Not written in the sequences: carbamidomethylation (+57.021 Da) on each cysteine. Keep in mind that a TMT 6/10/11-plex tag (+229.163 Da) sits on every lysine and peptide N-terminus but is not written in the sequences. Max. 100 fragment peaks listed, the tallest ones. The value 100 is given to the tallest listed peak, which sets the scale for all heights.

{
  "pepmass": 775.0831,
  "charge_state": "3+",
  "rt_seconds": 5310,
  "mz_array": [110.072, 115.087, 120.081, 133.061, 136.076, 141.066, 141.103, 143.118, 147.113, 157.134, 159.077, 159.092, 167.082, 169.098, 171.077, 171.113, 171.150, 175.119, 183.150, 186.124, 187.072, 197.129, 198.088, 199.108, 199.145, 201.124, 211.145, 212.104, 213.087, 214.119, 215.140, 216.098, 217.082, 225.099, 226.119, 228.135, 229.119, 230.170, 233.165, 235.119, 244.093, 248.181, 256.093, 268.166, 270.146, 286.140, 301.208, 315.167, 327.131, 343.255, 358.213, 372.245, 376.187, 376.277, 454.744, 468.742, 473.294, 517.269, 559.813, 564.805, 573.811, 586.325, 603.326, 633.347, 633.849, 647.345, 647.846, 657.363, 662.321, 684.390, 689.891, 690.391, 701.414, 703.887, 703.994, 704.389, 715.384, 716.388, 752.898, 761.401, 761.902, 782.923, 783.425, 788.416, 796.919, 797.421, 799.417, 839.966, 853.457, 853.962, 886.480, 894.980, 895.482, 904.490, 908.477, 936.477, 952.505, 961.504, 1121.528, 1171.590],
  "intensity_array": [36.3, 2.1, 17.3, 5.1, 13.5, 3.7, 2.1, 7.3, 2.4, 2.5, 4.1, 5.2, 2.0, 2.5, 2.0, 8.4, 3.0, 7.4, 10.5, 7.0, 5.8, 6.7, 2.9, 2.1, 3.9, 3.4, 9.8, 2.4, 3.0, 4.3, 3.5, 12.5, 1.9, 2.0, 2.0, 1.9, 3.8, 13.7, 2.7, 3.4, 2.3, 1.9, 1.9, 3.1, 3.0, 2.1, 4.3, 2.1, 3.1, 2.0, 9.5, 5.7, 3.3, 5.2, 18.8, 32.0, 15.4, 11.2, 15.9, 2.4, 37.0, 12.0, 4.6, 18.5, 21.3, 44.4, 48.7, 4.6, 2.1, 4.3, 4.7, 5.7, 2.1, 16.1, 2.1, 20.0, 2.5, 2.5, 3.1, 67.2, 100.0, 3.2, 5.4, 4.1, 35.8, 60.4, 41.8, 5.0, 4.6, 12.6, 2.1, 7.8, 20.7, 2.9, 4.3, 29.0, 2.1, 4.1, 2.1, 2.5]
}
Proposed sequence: AATPNDHPLFIDALTNVVAD, 90%
Modifications: only the fixed ones
Elemental formula: C101[13C]4H164N25[15N]O33
Mass error: +9.3 ppm
Bond coverage: 13 of 19
Measured neutral mass: 2322.227 Da
Termini: one end was not made by the enzyme
Order not shown by the fragments: P4-N5, P8-L9, N16-D20
Assignments:
* 110.072 = Imm-H
* 120.081 = Imm-F
* 143.118 = int. VA-CO
* 171.113 = int. VA
* 171.150 = int. VV-CO
* 183.150 = int. PL-CO
* 186.124 = int. NV-CO
* 187.072 = y2-H2O+
* 197.129 = int. LT-H2O
* 198.088 = int. TN-H2O
* 199.108 = int. TP
* 199.145 = int. VV
* 201.124 = int. ID-CO
* 211.145 = int. PL
* 212.104 = int. PN
* 214.119 = int. NV
* 215.140 = int. LT
* 216.098 = int. TN
* 229.119 = int. ID
* 230.170 = whole tag
* 235.119 = int. HP
* 270.146 = int. ATP
* 286.140 = y3-H2O+
* 301.208 = b1+
* 315.167 = int. TNV
* 327.131 = int. PND
* 358.213 = int. PLF
* 372.245 = b2+
* 376.187 = int. FID
* 468.742 = b7++
* 473.294 = b3+
* 517.269 = y5+
* 564.805 = b9-H2O++
* 573.811 = b9++
* 586.325 = int. PLFID
* 647.345 = b10++
* 647.846 = b10++ 13C
* 657.363 = int. PLFIDA
* 684.390 = b5+
* 703.887 = b11++
* 704.389 = b11++ 13C
* 761.401 = b12++
* 761.902 = b12++ 13C
* 796.919 = b13++
* 797.421 = b13++ 13C
* 799.417 = b6+
* 853.457 = b14++
* 894.980 = b15-H2O++
* 908.477 = a7+
* 936.477 = b7+

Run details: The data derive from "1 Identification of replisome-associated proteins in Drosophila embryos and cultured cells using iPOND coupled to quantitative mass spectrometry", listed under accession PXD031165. In terms of species, the sample is from Drosophila melanogaster. Recorded for this sample: extract: iPOND streptavidin pull-down of EdU-labelled nascent chromatin; multiplexed conditions: EdU pulse and thymidine chase replicates. Cleaved with trypsin. Fragmentation mode: HCD.